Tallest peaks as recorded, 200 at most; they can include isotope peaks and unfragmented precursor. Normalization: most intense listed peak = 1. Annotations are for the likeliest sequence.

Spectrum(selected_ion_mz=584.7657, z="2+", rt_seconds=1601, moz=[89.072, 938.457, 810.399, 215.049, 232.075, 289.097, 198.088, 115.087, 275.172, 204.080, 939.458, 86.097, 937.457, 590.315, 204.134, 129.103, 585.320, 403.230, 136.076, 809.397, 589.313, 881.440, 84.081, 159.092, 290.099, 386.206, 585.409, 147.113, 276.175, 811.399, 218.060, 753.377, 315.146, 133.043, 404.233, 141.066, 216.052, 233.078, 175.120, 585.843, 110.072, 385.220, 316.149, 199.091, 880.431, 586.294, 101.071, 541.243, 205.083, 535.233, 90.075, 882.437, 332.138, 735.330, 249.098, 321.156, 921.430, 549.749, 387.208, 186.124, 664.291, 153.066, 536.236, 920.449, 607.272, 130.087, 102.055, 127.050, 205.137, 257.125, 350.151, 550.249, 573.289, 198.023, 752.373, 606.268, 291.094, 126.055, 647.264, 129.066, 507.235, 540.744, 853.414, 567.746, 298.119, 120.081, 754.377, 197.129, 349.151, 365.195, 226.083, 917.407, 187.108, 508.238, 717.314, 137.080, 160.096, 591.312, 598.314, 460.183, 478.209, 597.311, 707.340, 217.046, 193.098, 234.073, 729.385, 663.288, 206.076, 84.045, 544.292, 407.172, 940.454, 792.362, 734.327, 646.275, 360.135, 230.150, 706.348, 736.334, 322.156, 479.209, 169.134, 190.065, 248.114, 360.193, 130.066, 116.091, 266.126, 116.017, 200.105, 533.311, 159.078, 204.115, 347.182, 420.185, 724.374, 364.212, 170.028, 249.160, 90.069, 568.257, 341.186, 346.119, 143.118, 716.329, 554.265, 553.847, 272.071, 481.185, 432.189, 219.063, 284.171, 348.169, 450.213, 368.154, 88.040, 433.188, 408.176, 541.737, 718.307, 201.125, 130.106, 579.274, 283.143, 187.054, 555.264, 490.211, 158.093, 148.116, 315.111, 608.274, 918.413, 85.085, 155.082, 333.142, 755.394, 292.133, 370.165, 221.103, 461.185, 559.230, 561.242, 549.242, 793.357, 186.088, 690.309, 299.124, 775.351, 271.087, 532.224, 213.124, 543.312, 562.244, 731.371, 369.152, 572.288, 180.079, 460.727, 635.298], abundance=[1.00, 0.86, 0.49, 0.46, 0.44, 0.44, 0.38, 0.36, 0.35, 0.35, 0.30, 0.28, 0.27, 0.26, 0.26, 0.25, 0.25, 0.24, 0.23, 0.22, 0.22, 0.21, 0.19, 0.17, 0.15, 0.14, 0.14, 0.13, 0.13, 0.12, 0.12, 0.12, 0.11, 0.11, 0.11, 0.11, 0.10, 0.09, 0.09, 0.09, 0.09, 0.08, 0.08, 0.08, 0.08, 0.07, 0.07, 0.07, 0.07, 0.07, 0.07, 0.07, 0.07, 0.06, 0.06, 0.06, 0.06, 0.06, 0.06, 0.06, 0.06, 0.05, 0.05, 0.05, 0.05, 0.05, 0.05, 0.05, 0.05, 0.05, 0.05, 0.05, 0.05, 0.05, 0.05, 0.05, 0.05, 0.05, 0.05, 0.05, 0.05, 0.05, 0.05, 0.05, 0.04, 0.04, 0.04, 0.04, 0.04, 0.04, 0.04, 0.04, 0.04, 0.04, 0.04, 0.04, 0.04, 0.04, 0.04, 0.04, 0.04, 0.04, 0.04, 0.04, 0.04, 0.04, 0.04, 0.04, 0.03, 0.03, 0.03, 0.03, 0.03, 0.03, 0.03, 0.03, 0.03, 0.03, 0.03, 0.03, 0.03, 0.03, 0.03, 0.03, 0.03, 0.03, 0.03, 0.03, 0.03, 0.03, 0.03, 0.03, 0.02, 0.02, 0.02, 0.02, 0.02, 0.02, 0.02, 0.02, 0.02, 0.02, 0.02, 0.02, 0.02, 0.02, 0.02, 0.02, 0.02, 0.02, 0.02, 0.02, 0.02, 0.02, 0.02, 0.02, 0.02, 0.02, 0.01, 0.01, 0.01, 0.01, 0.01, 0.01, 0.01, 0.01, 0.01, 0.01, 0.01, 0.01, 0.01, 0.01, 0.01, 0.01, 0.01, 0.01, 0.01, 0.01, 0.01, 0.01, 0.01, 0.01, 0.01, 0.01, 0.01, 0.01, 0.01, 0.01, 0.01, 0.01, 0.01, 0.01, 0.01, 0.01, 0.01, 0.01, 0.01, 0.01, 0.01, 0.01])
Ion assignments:
- b2, 232.08
- b3, 289.10
- y3, 275.17
- a2, 204.08
- y9, 937.46
- y2, 204.13
- y1-H2O, 129.10
- y4, 403.23
- imm. Y, 136.08
- y7, 809.40
- y5, 589.31
- imm. K-NH3, 84.08
- imm. W, 159.09
- b3+i, 290.10
- y4-NH3, 386.21
- y1, 147.11
- y3+i, 276.18
- imm. C(cam), 133.04
- y4+i, 404.23
- b2+i, 233.08
- y4-H2O, 385.22
- y8, 880.43
- imm. Q, 101.07
- a2+i, 205.08
- internal GYWQ, 535.23
- a4, 332.14
- y4-NH3+i, 387.21
- y2-H2O, 186.12
- y1-NH3, 130.09
- y2+i, 205.14
- internal QAG, 257.13
- y6, 752.37
- internal GAGY, 349.15
- y2-NH3, 187.11
- imm. Y+i, 137.08
- imm. W+i, 160.10
- internal YWQ, 478.21
- imm. Q-NH3, 84.05
- internal GYW, 407.17
- y7-NH3, 792.36
- b4, 360.14
- internal C(cam)GAG, 346.12
- internal GYW+i, 408.18
- y1-H2O+i, 130.11
- y1+i, 148.12
- imm. K-NH3+i, 85.09
- a4+i, 333.14
- y10(2+), 549.24
- internal GAG, 186.09
- b3-H2O, 271.09
- y5-NH3, 572.29
Rank 1: AC(cam)GAGYWQAGK (99%)
PTMs: carbamidomethylation on C2 | Elemental formula: C51H73N15O15S | Calculated mass: 1167.5131 Da | Order taken from the database: none

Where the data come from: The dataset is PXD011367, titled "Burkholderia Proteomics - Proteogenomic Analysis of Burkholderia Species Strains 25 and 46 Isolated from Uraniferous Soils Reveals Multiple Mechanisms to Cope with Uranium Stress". Species of origin: Burkholderia sp. H5.7(2011). Conditions of this sample: strain: SRS-46; genome: SAMN08567954; material: cells; treatment: untreated (no uranium); dose: 0 µM uranium; time: 1 day; medium: 4 M medium with 0.04% yeast extract. For digestion, trypsin was used. Mass spectrometer used: Q Exactive.